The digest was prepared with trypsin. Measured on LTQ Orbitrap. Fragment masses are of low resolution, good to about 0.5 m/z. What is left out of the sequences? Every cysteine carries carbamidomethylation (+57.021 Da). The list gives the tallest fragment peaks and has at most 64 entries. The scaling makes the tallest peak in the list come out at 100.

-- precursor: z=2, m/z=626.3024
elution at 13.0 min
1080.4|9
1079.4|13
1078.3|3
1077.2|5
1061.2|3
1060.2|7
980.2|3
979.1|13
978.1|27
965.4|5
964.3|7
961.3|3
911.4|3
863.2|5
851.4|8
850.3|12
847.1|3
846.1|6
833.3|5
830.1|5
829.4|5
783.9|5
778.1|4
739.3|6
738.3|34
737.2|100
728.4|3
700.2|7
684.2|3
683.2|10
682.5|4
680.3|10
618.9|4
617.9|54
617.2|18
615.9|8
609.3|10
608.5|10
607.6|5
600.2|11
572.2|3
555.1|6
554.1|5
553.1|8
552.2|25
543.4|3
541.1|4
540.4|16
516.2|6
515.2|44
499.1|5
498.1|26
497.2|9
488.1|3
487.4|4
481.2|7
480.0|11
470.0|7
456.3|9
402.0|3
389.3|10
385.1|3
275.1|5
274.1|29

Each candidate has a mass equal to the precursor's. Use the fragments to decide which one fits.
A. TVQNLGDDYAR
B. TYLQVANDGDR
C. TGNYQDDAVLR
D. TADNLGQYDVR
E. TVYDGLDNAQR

Choose D, TADNLGQYDVR. Matched ions (b and y): 2 for A, 1 for B, 3 for C, 16 for D and 2 for E.

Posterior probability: 0.99
Ions assigned: 737.2 = y6+, 515.2 = b5+, 738.3 = y6+ iso1, 274.1 = y2+, 498.1 = b5-NH3+, 552.2 = y4+, 617.2 = prec-H2O++, 540.4 = y9++, 1079.4 = y9+, 850.3 = y7+, 680.3 = y5+, 683.2 = b7-NH3+, 389.3 = y3+, 1080.4 = y9+ iso1, 497.2 = b5-H2O+, 851.4 = y7+ iso1, 553.1 = y4+ iso1, 700.2 = b7+, 555.1 = b6-NH3+, 516.2 = b5+ iso1, 499.1 = b5-NH3+ iso1, 863.2 = b8+, 833.3 = y7-NH3+, 402.0 = b4+, 961.3 = b9-NH3+, 572.2 = b6+, 684.2 = b7-NH3+ iso1, 385.1 = b4-NH3+